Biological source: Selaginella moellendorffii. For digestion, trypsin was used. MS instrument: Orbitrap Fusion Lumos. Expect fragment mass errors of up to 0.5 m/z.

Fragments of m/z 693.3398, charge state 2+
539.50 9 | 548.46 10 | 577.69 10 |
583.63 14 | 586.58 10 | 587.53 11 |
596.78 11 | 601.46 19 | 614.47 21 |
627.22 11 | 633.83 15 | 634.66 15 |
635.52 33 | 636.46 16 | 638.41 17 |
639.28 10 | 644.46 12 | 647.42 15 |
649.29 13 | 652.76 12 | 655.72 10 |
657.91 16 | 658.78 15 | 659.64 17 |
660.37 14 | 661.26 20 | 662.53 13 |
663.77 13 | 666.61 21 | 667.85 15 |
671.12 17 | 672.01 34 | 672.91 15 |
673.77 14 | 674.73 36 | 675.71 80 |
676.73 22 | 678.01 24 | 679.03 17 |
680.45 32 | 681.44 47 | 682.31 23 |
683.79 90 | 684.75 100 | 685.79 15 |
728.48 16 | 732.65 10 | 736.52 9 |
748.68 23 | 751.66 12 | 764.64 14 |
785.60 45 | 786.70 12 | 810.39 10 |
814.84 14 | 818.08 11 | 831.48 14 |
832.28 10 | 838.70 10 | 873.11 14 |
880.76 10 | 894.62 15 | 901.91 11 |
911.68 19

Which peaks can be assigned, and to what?
y5 (548.46), y6 (635.52), y7 (748.68), y8 (911.68), b6 (638.41), precursor-H2O^2+ (684.75), y6 isotope (636.46)

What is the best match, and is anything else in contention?
ASMGQYISSQSVK (95%)

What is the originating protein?
Proteasome subunit beta (SELMODRAFT_270977, D8RNH6), residues 77 to 89 (shared; other genes: 1).